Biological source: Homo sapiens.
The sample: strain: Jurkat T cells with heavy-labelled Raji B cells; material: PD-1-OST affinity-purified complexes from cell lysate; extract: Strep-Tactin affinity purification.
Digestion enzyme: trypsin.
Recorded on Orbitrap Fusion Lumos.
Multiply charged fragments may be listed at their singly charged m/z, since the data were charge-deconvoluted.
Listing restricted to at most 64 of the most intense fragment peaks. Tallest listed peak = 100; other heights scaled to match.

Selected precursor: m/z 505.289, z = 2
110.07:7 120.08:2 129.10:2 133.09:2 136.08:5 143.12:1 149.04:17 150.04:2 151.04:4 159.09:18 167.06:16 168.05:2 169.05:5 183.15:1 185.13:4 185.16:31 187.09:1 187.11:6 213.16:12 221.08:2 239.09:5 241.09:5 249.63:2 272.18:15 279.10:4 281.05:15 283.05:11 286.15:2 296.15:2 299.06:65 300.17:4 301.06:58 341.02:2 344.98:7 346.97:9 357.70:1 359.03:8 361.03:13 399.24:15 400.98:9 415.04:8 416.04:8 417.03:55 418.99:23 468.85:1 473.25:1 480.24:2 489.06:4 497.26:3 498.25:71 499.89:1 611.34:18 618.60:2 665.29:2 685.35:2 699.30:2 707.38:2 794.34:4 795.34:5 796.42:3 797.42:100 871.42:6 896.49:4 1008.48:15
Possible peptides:
1. LVWIPSER[+10.0083] 0.99
Elemental formula: C41[13C]6H74N8[15N]4O12; Matched intensity: 37%; Bond coverage: 5 of 7; Measured neutral mass: 1008.563 Da
Annotated peaks:
159.09,Imm-W
185.13,y1
185.16,a2
213.16,b2
249.63,y4++
399.24,b3
498.25,y4
611.34,y5
797.42,y6
896.49,y7